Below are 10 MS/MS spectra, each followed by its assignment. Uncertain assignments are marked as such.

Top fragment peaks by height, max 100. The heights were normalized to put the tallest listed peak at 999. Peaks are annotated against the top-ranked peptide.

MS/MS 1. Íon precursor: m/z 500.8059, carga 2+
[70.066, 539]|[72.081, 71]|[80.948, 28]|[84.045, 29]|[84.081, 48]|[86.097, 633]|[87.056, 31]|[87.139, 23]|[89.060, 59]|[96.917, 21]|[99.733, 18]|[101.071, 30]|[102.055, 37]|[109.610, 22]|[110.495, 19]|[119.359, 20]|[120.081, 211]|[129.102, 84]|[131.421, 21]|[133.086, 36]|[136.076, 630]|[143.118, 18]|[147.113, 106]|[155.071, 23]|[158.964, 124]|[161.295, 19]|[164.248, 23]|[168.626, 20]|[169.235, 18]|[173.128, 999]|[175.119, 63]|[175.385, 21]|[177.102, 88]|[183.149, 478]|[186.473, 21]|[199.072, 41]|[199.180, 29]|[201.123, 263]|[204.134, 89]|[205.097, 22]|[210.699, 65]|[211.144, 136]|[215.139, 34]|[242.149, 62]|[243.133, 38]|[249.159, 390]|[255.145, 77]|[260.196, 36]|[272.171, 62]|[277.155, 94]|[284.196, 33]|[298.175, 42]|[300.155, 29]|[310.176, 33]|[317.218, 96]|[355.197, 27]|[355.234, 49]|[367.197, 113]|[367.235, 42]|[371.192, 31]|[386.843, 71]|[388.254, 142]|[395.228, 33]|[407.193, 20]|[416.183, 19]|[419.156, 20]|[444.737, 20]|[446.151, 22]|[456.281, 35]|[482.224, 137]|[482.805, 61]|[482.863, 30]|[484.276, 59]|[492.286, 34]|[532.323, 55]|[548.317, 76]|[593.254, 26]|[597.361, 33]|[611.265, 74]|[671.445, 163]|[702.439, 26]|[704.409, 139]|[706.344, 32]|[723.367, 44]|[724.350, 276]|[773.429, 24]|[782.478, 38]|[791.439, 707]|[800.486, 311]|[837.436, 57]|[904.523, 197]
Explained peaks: {"y(1)": 147.113, "y(2)": 204.134, "y(3)": 317.218, "y(4)": 388.254, "y(7)": 671.445, "y(8)": 800.486, "b(2)": 201.123, "y(1)-H2O": 129.102, "y(8)-H2O": 782.478, "a(2)": 173.128, "int. ALG": 242.149, "int. GLI": 284.196, "int. IEG": 300.155, "int. GLIA": 355.234, "immonium E-H2O": 84.045, "immonium K-NH3": 84.081, "immonium L/I": 86.097, "immonium E": 102.055}
Peptide candidates:
#1 SIEGLIALGK	0.99
Calculated monoisotopic mass: 999.5964 Da; From protein: HEAT repeat domain-containing protein (NVIE_001140, A0A060HL27); Protein's organism: Nitrososphaera viennensis; Order taken from the database: S1-I2, G4-I6

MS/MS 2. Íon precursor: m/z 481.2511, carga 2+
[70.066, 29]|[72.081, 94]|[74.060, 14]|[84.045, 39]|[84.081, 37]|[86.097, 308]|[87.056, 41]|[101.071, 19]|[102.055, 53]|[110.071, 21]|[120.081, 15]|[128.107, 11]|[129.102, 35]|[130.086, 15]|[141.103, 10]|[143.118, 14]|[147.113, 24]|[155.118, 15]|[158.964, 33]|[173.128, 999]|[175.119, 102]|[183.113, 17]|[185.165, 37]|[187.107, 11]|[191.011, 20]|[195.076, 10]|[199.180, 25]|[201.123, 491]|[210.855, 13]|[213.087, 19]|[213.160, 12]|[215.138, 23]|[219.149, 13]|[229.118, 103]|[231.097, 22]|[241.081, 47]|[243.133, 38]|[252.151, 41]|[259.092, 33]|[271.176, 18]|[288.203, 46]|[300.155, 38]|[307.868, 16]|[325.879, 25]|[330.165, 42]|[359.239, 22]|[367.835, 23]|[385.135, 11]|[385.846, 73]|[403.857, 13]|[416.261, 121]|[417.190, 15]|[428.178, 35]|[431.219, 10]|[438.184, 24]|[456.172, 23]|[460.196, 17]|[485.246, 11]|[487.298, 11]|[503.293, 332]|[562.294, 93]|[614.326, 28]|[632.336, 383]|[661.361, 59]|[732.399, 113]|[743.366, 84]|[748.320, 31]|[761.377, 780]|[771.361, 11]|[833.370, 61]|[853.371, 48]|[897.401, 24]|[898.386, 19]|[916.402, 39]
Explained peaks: {"y(1)": 175.119, "y(2)": 288.203, "y(3)": 359.239, "y(4)": 416.261, "y(5)": 503.293, "y(5)(2+)": 252.151, "y(6)": 632.336, "y(7)": 761.377, "b(2)": 201.123, "b(3)": 330.165, "y(2)-NH3": 271.176, "y(6)-H2O": 614.326, "y(7)-H2O": 743.366, "b(2)-H2O": 183.113, "a(2)": 173.128, "int. LE-CO": 215.138, "int. EE-CO": 231.097, "int. EE-H2O": 241.081, "int. LE": 243.133, "int. EE": 259.092, "immonium E-H2O": 84.045, "immonium L/I": 86.097, "immonium E": 102.055}
Peptide candidates:
#1 SLEESGALR	0.99
Calculated monoisotopic mass: 960.4876 Da; From protein: A-type ATP synthase subunit B (atpB, A0A060HSU8); Protein's organism: Nitrososphaera viennensis; Order taken from the database: S1-L2

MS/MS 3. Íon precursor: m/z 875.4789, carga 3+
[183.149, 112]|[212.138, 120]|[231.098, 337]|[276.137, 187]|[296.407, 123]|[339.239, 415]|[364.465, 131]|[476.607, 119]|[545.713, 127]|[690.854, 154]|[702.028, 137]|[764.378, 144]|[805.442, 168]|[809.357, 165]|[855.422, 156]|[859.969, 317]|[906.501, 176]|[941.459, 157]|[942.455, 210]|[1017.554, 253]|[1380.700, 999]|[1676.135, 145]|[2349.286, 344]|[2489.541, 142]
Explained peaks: {"y(9)": 855.422, "y(14)": 1380.700, "y(14)(2+)": 690.854, "y(17)(2+)": 859.969, "y(20)(2+)": 1017.554, "y(23)": 2349.286, "b(2)": 276.137, "b(7)": 805.442, "b(8)": 906.501, "b(2)-CH4SO": 212.138, "int. PLK": 339.239}
Peptide candidates:
#1 M(ox)KTTLTLTPLKPTDVLSSAFGGTTK	0.90
Calculated monoisotopic mass: 2623.4143 Da; From protein: Uncharacterized protein (NVIE_016740, A0A060HS03); Protein's organism: Nitrososphaera viennensis; Order taken from the database: M1-K2, T3-L5, T6-L7, P9-K11, P12-L16, S17-K25

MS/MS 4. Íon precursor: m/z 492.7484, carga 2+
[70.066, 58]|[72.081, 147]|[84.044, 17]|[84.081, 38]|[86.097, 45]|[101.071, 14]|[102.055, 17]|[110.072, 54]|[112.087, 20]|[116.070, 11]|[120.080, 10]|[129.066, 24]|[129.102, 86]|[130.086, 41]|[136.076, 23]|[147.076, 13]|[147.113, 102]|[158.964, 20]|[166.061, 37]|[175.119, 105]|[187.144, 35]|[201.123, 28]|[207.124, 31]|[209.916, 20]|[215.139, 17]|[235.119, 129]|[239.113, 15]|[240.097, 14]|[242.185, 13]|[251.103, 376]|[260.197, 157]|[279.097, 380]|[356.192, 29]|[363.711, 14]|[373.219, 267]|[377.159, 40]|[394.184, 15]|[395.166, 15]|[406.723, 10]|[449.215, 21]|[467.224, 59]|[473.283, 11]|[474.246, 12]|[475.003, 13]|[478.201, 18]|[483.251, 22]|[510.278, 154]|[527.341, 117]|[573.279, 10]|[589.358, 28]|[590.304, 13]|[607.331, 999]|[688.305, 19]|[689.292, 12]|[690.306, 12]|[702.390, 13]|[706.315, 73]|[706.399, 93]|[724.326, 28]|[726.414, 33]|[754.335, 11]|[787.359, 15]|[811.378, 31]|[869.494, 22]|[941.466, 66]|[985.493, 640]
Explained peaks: {"y(1)": 175.119, "y(3)": 373.219, "y(4)": 510.278, "y(5)": 607.331, "y(6)": 706.399, "b(2)": 279.097, "y(3)-NH3": 356.192, "y(5)-NH3": 590.304, "a(2)": 251.103, "int. PH-CO": 207.124, "int. PH": 235.119, "immonium P": 70.066, "immonium V": 72.081, "immonium H": 110.072, "immonium R-NH3": 112.087, "immonium Y": 136.076}
Peptide candidates:
#1 DYVPHPTR	0.99
Calculated monoisotopic mass: 983.4825 Da; From protein: dolichyl-phosphooligosaccharide-protein glycotransferase (NVIE_025270, A0A060HUN4); Protein's organism: Nitrososphaera viennensis; Order taken from the database: D1-Y2, P6-T7

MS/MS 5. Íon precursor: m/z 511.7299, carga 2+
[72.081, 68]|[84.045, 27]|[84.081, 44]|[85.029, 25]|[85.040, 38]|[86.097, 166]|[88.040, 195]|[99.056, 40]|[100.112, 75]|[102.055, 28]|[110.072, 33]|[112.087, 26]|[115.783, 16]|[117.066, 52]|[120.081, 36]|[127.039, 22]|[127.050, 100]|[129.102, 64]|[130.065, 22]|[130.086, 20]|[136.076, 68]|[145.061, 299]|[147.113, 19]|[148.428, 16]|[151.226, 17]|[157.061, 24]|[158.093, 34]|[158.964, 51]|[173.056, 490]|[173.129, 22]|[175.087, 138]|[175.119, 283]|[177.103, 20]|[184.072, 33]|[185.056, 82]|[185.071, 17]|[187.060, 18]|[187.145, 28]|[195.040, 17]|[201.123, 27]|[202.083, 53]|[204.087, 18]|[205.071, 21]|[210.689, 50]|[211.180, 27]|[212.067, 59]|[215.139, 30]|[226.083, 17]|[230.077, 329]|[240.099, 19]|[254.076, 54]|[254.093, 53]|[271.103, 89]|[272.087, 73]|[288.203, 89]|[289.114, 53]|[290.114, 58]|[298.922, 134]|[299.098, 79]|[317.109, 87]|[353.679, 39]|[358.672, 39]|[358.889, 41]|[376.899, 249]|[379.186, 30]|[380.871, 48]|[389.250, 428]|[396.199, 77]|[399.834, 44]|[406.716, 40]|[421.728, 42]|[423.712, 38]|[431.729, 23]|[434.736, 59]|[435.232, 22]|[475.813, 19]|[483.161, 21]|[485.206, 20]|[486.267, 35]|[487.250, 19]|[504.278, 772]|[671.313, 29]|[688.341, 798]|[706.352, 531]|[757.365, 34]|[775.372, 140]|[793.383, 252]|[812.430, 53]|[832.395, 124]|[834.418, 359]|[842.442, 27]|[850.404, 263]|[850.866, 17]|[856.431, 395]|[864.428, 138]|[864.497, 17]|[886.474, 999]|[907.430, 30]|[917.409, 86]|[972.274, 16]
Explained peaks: {"y(1)": 175.119, "y(7)": 793.383, "y(8)": 850.404, "y(9)": 907.430, "b(2)": 173.056, "b(3)": 230.077, "y(1)-NH3": 158.093, "y(7)-H2O": 775.372, "y(8)-H2O": 832.395, "b(3)-H2O": 212.067, "a(1)": 88.040, "a(2)": 145.061, "a(3)": 202.083, "immonium E-H2O": 84.045, "immonium L/I": 86.097, "immonium E": 102.055, "immonium R-NH3": 112.087}
Peptide candidates:
#1 DGGMIASSER	0.40
#2 DGMGIASSER	0.25
#3 none of these	0.35
The order of two neighbouring residues is in doubt.

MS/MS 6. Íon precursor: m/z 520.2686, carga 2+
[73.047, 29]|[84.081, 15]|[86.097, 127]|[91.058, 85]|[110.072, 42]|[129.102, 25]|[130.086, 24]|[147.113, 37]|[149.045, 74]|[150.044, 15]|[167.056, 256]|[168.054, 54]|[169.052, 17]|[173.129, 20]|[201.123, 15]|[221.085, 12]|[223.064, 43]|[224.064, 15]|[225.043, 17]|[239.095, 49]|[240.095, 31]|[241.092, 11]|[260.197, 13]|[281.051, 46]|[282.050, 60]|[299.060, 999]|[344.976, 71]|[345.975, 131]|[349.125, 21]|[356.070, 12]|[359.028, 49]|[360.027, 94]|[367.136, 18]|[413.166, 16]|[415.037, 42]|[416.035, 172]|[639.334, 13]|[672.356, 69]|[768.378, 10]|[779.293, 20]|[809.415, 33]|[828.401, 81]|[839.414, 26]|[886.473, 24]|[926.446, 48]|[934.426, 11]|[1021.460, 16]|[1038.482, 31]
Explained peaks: {"y(1)": 147.113, "y(2)": 260.197, "y(5)": 639.334, "y(6)": 768.378, "y(7)": 839.414, "y(8)": 926.446, "b(2)": 201.123, "y(1)-H2O": 129.102, "y(1)-NH3": 130.086, "a(2)": 173.129, "immonium K-NH3": 84.081, "immonium L/I": 86.097}
Peptide candidates:
#1 ISAEYDTLK	0.90
Calculated monoisotopic mass: 1038.5233 Da; From protein: Blue (type 1) copper domain-containing protein (NVIE_025630, A0A060HMW5); Protein's organism: Nitrososphaera viennensis; Order taken from the database: Y5-T7

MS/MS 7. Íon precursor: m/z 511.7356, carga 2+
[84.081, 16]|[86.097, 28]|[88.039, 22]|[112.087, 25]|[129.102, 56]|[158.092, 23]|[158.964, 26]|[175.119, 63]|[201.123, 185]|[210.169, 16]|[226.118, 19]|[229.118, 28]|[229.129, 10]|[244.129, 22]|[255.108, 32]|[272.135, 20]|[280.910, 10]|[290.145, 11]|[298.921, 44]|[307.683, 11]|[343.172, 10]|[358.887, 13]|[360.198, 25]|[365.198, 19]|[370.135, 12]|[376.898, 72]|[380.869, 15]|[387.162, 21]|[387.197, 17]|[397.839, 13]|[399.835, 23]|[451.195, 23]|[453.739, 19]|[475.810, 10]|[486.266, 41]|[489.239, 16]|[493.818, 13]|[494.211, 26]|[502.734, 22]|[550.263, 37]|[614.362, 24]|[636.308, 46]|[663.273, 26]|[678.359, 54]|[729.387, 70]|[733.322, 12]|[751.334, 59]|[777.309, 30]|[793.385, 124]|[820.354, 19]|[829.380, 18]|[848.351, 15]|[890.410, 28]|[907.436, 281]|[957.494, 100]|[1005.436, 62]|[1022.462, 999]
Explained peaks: {"y(1)": 175.119, "y(3)": 360.198, "y(4)": 489.239, "y(5)": 636.308, "y(6)": 751.334, "y(7)": 907.436, "b(2)": 272.135, "b(3)": 387.162, "b(5)": 663.273, "b(6)": 777.309, "b(7)": 848.351, "y(1)-NH3": 158.092, "y(2)-NH3": 229.129, "y(3)-NH3": 343.172, "y(6)-H2O": 733.322, "y(7)-NH3": 890.410, "b(2)-NH3": 255.108, "b(3)-NH3": 370.135, "a(1)": 88.039, "a(7)": 820.354, "precursor-H2O(2+)": 502.734, "precursor": 1022.462, "immonium R-NH3": 112.087}
Peptide candidates:
#1 DRDFENAR	0.99
Calculated monoisotopic mass: 1021.4577 Da; From protein: TPR repeat protein (NVIE_008090, A0A060HN84); Protein's organism: Nitrososphaera viennensis; Order taken from the database: none

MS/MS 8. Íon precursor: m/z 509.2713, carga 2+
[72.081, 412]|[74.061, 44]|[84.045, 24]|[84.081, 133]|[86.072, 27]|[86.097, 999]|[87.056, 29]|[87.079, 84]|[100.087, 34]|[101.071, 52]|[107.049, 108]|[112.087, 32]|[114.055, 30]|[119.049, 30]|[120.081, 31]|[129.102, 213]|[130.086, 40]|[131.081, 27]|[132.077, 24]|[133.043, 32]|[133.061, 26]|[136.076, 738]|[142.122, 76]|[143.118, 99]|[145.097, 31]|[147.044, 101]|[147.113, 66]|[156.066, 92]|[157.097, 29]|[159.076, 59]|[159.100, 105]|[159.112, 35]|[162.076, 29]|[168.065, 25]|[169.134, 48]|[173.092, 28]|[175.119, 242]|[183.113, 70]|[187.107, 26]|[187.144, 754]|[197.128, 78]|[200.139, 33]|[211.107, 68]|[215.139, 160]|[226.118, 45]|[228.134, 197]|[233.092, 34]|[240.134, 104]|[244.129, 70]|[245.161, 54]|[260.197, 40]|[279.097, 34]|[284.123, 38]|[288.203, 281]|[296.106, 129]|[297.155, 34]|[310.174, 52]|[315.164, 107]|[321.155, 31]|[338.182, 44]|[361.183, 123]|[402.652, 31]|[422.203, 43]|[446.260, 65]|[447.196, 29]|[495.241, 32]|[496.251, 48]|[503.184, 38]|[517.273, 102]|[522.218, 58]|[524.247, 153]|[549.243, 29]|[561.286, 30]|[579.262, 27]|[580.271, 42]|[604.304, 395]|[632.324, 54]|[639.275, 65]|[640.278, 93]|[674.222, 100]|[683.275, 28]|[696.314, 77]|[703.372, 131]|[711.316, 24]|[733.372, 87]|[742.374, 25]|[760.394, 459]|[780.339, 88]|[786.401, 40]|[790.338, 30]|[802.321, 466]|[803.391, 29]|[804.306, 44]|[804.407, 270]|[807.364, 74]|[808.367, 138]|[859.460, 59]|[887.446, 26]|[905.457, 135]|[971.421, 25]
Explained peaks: {"y(1)": 175.119, "y(2)": 288.203, "y(5)": 517.273, "y(6)": 604.304, "y(7)": 703.372, "y(8)": 760.394, "y(9)": 859.460, "b(2)": 159.076, "b(4)": 315.164, "b(3)-H2O": 240.134, "b(4)-H2O": 297.155, "a(2)": 131.081, "int. SVG-H2O": 226.118, "int. SVG": 244.129, "immonium V": 72.081, "immonium L/I": 86.097, "immonium R-NH3": 112.087}
Peptide candidates:
#1 ASVGVSGGDIR	0.99
Calculated monoisotopic mass: 1016.5251 Da; From protein: Putative subtilase family protein (NVIE_029250, A0A060HNZ2); Protein's organism: Nitrososphaera viennensis; Order taken from the database: A1-S2, G7-D9

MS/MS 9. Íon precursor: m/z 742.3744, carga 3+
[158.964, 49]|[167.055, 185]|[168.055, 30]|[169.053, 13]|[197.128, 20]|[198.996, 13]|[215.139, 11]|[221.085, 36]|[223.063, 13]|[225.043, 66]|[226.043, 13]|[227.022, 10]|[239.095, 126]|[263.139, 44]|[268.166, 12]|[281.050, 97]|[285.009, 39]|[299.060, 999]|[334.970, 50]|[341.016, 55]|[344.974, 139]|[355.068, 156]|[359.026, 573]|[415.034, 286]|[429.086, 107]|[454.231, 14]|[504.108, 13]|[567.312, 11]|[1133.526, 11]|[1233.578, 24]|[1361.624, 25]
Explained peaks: {"y(2)": 263.139, "b(2)": 215.139, "b(2)-H2O": 197.128, "b(3)-H2O": 268.166, "b(5)-NH3": 454.231, "b(6)-NH3": 567.312}
Peptide candidates:
#1 LTAANLQTTAEDREFSLTFP	0.60
#2 none of these	0.40

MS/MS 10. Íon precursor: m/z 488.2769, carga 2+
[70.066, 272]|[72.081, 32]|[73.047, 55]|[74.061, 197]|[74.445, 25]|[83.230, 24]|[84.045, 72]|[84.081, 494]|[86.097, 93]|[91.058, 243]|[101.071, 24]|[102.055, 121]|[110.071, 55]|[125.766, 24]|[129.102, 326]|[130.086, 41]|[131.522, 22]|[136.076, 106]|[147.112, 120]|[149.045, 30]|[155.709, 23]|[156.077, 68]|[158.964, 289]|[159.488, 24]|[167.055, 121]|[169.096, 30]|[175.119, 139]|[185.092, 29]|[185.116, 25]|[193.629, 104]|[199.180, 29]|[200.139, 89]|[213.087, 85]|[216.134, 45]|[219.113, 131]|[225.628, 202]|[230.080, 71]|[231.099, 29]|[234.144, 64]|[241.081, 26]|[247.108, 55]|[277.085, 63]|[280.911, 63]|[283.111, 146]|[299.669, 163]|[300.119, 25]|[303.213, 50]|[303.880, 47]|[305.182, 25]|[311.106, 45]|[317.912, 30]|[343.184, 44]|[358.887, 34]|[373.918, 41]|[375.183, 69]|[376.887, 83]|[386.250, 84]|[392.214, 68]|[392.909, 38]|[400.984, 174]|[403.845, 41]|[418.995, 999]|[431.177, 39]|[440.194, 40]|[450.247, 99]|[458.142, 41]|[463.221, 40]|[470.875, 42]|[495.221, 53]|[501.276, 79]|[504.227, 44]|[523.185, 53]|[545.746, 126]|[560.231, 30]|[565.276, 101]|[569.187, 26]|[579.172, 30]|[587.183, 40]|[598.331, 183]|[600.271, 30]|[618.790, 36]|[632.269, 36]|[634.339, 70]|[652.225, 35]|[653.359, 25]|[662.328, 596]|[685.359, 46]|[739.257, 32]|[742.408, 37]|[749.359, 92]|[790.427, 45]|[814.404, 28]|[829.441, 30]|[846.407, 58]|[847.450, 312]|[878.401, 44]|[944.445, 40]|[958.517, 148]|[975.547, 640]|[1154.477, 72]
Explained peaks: {"y(1)": 147.112, "y(2)": 234.144, "y(3)": 305.182, "y(4)": 392.214, "y(6)": 634.339, "y(8)": 790.427, "y(9)": 847.450, "b(8)": 742.408, "b(9)": 829.441, "y(1)-H2O": 129.102, "y(1)-NH3": 130.086, "y(2)-H2O": 216.134, "y(4)-NH3": 375.183, "y(5)-NH3": 504.227, "b(2)-NH3": 169.096, "b(7)-H2O": 653.359, "precursor": 975.547, "immonium V": 72.081, "immonium E-H2O": 84.045, "immonium K-NH3": 84.081, "immonium L/I": 86.097, "immonium E": 102.055}
Peptide candidates:
#1 KGGVLESASK	0.90
Calculated monoisotopic mass: 974.5397 Da; From protein: Putative anaerobic ribonucleoside-triphosphate reductase (NVIE_020280, A0A060HM85); Protein's organism: Nitrososphaera viennensis; Order taken from the database: G3-V4, L5-E6

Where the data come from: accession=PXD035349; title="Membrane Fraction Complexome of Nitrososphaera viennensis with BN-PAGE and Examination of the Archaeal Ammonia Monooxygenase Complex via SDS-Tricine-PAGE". The sample analysed here came from Nitrososphaera viennensis EN76. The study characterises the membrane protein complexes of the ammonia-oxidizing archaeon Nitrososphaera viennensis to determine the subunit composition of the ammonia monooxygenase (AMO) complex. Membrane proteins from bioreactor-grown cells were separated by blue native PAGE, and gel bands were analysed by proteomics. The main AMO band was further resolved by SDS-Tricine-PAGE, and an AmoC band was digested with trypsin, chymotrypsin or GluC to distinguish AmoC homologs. Membrane fractions were isolated by ultracentrifugation, solubilised with DDM and separated by 3-12% BN-PAGE or 15% SDS-Tricine-PAGE. Gel bands were reduced, alkylated and digested with trypsin, chymotrypsin or GluC, then desalted on C18 StageTips. Analysis by nanoLC-MS/MS on a Q Exactive HF-X with HCD. Peptides were generated by digestion with trypsin. Fragments with a clear isotope pattern were recalculated as singly charged ions.